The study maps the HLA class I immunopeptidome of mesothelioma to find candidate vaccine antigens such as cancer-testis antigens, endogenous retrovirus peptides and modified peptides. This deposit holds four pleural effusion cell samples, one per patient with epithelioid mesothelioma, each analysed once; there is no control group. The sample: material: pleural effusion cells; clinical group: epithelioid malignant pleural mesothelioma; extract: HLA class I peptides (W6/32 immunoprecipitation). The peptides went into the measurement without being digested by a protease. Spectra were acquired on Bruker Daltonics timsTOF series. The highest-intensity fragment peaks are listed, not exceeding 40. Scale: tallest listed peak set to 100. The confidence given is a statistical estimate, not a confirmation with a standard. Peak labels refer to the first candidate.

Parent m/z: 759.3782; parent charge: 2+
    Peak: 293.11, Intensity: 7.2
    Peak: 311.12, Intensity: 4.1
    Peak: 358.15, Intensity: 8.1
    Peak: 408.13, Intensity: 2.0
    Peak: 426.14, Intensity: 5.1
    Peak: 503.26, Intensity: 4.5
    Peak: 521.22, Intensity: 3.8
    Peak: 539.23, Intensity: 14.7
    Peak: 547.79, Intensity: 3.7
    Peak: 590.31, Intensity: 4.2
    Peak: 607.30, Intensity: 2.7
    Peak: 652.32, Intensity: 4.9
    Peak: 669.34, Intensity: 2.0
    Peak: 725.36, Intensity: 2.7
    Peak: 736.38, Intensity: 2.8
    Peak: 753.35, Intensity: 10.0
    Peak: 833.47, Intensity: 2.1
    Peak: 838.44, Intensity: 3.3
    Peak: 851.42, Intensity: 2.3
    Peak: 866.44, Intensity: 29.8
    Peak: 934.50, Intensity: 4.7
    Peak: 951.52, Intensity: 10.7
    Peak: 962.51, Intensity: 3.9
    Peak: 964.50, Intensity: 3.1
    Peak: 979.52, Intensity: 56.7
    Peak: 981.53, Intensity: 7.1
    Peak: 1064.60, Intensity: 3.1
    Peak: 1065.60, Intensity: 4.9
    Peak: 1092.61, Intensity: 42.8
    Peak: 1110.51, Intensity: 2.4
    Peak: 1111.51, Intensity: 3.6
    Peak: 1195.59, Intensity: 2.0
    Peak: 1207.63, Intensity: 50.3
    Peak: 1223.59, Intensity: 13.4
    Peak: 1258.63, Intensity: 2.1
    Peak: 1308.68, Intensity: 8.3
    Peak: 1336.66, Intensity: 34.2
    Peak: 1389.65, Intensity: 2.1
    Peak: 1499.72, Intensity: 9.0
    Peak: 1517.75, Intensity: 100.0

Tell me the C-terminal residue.
Tyrosine (Y).

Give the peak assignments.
{"1517.75": "parent", "979.52": "b_8", "1207.63": "b_10", "1092.61": "b_9", "1336.66": "b_11", "866.44": "b_7", "539.23": "y_4", "951.52": "a_8", "753.35": "b_6", "1308.68": "a_11", "358.15": "int. LDE", "293.11": "y_2-H2O", "426.14": "y_3", "652.32": "y_5", "503.26": "b_4", "590.31": "b_5", "311.12": "y_2", "962.51": "b_8-NH3", "521.22": "y_4-H2O", "838.44": "a_7", "1064.60": "a_9", "725.36": "a_6", "1258.63": "y_10", "1389.65": "y_11", "408.13": "y_3-H2O"}

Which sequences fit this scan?
KMKDSYLILDEY
How sure: 99%

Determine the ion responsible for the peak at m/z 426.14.
The ion y_3 accounts for m/z 426.14: the last 3 residues (DEY), charge 1+.

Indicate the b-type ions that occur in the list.
b4, b5, b6, b7, b8, b9, b10 and b11.

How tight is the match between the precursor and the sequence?
Expected m/z 759.3814; deviation -4.3 ppm.